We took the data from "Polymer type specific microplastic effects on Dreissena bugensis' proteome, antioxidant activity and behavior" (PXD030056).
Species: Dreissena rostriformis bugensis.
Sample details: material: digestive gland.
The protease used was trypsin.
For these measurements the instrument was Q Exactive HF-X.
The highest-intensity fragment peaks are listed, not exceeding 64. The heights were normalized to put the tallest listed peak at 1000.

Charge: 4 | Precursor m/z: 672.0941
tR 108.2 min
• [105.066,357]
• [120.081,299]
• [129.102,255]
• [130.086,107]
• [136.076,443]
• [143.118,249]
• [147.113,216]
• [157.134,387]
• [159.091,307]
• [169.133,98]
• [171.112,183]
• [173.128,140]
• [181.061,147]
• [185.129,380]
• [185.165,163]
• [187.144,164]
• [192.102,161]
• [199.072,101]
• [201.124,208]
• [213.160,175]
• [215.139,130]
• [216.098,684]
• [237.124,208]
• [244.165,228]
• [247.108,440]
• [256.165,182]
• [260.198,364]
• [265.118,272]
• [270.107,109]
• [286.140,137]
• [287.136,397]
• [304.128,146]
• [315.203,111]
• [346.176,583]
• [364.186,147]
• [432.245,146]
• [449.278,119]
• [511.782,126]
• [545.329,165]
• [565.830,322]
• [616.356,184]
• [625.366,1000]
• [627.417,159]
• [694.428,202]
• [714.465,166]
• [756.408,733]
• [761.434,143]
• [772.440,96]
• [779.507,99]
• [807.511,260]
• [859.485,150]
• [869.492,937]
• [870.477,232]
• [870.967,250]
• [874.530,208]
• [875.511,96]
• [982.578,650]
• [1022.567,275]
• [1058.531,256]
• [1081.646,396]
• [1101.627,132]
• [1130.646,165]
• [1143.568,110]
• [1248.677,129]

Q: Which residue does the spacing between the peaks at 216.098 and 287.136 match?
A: It works out to 71.038, which fits alanine (A) (residue mass 71.037).

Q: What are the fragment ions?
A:
immonium F 120.081
y1-H2O 129.102
y1-NH3 130.086
y1 147.113
b2-NH3 199.072
b2 216.098
int. ALA 256.165
y2 260.198
b3-NH3 270.107
int. LGD 286.140
b3 287.136
y4 432.245
y5 545.329
y8 859.485
y15++ 870.477
y18++ 1058.531
y10 1101.627
y20++ 1143.568
y11 1248.677

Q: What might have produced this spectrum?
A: SQALAVTC[Carbamidomethyl]DPEHKFELSVQLGDLK
Chance of being right: 99%
Alternative assignments: none

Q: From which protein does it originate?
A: Coatomer WD associated region domain-containing protein (DPMN_161814, A0A9D4END0, Dreissena polymorpha), residues 303 to 326 (not unique: other genes encoding it, 1).

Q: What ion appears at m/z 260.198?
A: Peak at m/z 260.198, assigned y2: the last 2 residues (LK), charge 1+.